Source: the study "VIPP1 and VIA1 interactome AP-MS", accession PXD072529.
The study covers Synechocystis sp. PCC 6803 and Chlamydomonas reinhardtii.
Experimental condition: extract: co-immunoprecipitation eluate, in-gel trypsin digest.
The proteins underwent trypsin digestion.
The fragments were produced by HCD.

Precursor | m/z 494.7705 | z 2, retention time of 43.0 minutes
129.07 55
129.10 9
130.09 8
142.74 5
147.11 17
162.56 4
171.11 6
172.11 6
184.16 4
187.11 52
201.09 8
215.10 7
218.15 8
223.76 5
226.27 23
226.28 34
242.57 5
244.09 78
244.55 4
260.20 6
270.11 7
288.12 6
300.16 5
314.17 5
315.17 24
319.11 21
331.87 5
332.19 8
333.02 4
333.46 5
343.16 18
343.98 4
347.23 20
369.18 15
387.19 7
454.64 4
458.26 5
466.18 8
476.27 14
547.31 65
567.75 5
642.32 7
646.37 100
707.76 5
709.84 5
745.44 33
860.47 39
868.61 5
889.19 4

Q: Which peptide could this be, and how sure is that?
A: GADVVAESIK [very high]

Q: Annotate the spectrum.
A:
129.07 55 b2
129.10 9 y1-18
130.09 8 y1-17
142.74 5 unknown
147.11 17 y1
162.56 4 unknown
171.11 6 internal VA
172.11 6 unknown
184.16 4 unknown
187.11 52 internal DV-28
201.09 8 internal AE
215.10 7 internal DV
218.15 8 unknown
223.76 5 unknown
226.27 23 unknown
226.28 34 unknown
242.57 5 unknown
244.09 78 b3
244.55 4 unknown
260.20 6 y2
270.11 7 internal AES-18
288.12 6 internal AES
300.16 5 internal VAE
314.17 5 internal DVV
315.17 24 a4
319.11 21 unknown
331.87 5 unknown
332.19 8 unknown
333.02 4 unknown
333.46 5 unknown
343.16 18 b4
343.98 4 unknown
347.23 20 y3
369.18 15 unknown
387.19 7 internal VAES
454.64 4 unknown
458.26 5 y4-18
466.18 8 unknown
476.27 14 y4
547.31 65 y5
567.75 5 unknown
642.32 7 unknown
646.37 100 y6
707.76 5 unknown
709.84 5 unknown
745.44 33 y7
860.47 39 y8
868.61 5 unknown
889.19 4 unknown